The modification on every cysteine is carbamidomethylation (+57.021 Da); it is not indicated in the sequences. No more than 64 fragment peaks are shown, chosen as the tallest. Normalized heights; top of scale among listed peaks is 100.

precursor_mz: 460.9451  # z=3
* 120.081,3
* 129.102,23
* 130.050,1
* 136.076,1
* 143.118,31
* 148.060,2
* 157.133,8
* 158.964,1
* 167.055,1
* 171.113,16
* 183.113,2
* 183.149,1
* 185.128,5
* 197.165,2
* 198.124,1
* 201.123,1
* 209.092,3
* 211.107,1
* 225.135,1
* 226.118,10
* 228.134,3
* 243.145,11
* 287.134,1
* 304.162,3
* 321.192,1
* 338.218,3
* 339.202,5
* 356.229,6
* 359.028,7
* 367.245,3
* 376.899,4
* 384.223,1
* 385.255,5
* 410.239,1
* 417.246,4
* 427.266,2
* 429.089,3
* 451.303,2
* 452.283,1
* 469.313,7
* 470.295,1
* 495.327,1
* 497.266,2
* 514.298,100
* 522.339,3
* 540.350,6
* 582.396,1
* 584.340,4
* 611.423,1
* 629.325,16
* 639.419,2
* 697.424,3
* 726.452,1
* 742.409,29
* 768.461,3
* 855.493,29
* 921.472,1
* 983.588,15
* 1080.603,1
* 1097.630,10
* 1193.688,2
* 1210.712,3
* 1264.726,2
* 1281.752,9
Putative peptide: VALNKLLDPIRE 0.99
Modifications: none | Formula: C62H109N17O18 | Mass error: -0.1 ppm | Bond coverage: 11 of 11 | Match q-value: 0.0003 | Species: Homo sapiens | Measured neutral mass: 1379.813 Da | Residues whose order the peaks leave open: none
Peak assignments:
* 120.081,3 ?
* 129.102,23 ?
* 130.050,1 y(1)-H2O
* 136.076,1 ?
* 143.118,31 a(2)
* 148.060,2 y(1)
* 157.133,8 AL-CO internal
* 158.964,1 ?
* 167.055,1 ?
* 171.113,16 b(2)
* 183.113,2 ?
* 183.149,1 ?
* 185.128,5 AL internal
* 197.165,2 ?
* 198.124,1 ?
* 201.123,1 ?
* 209.092,3 ?
* 211.107,1 ?
* 225.135,1 ?
* 226.118,10 ?
* 228.134,3 LN internal
* 243.145,11 NK internal
* 287.134,1 y(2)-NH3
* 304.162,3 y(2)
* 321.192,1 ?
* 338.218,3 ?
* 339.202,5 ?
* 356.229,6 LNK internal
* 359.028,7 ?
* 367.245,3 PIR internal
* 376.899,4 ?
* 384.223,1 ?
* 385.255,5 ?
* 410.239,1 ?
* 417.246,4 y(3)
* 427.266,2 ALNK internal
* 429.089,3 ?
* 451.303,2 ?
* 452.283,1 ?
* 469.313,7 LNKL internal
* 470.295,1 KLLD internal
* 495.327,1 ?
* 497.266,2 y(4)-NH3
* 514.298,100 y(4)
* 522.339,3 ?
* 540.350,6 ?
* 582.396,1 ?
* 584.340,4 ?
* 611.423,1 a(6)
* 629.325,16 y(5)
* 639.419,2 b(6)
* 697.424,3 ?
* 726.452,1 ?
* 742.409,29 y(6)
* 768.461,3 ?
* 855.493,29 y(7)
* 921.472,1 ?
* 983.588,15 y(8)
* 1080.603,1 y(9)-NH3
* 1097.630,10 y(9)
* 1193.688,2 y(10)-NH3
* 1210.712,3 y(10)
* 1264.726,2 y(11)-NH3
* 1281.752,9 y(11)

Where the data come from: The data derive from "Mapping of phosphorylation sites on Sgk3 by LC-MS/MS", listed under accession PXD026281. Sample: Homo sapiens. The sample: strain: HEK 293T cells (expression host); material: purified recombinant Sgk3 protein; extract: GluC digest. The digestion used Glu-C. Note that the instrument was Q Exactive. Where isotope peaks gave a fragment's charge, it was converted to its singly charged m/z.